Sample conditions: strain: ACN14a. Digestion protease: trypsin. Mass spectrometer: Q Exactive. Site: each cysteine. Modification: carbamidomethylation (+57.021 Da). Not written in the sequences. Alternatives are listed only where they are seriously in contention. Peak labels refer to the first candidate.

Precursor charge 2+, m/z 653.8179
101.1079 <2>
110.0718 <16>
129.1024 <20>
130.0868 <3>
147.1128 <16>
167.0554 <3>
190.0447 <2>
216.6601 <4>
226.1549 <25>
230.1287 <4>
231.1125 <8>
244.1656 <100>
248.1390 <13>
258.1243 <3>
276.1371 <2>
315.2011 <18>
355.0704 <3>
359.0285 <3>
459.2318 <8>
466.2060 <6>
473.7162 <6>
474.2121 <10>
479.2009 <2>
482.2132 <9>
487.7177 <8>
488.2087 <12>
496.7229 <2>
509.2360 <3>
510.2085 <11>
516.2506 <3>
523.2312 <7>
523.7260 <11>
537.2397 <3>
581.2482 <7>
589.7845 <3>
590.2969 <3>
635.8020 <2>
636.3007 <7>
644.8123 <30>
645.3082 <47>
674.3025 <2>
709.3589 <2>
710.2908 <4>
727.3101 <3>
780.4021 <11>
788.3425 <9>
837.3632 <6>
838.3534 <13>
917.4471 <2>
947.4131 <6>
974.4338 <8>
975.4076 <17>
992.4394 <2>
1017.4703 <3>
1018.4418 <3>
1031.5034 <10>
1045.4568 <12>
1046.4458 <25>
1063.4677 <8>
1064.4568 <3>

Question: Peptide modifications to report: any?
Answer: No reportable modification.

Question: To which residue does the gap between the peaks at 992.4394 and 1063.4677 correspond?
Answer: A residue mass of 71.0371, that of alanine (A), matches the observed gap of 71.0283.

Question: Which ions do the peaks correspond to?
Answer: 147.1128 [y1 +K], 244.1656 [y2 +P], 315.2011 [y3 +A], 709.3589 [y6 +EQH], 780.4021 [y7 +A], 917.4471 [y8 +H], 459.2318 [y8 2+], 1031.5034 [y10 +GG], 516.2506 [y10 2+], 589.7845 [y11 2+ +F], 276.1371 [b2 +QF], 727.3101 [b7], 992.4394 [b9 +QH], 496.7229 [b9 2+], 1063.4677 [b10 +A], 129.1024 [y1-H2O], 130.0868 [y1-NH3], 226.1549 [y2-H2O], 258.1243 [b2-H2O], 510.2085 [b5-NH3], 581.2482 [b6-NH3], 710.2908 [b7-NH3], 837.3632 [b8-H2O], 838.3534 [b8-NH3], 974.4338 [b9-H2O], 975.4076 [b9-NH3], 487.7177 [b9-H2O 2+], 488.2087 [b9-NH3 2+], 1045.4568 [b10-H2O], 1046.4458 [b10-NH3], 523.2312 [b10-H2O 2+], 523.7260 [b10-NH3 2+], 248.1390 [a2], 644.8123 [precursor-H2O 2+], 645.3082 [precursor-NH3 2+], 466.2060 [HAEQ internal], 101.1079 [Imm-K], 110.0718 [Imm-H]

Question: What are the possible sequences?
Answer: QFGGHAEQHAPK, probability 0.99

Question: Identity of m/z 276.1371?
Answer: For m/z 276.1371, the assignment is b2: the first 2 residues (QF), charge 1+.

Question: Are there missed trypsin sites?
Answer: None.

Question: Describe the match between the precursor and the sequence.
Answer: -0.1 ppm, based on a calculated m/z of 653.8180.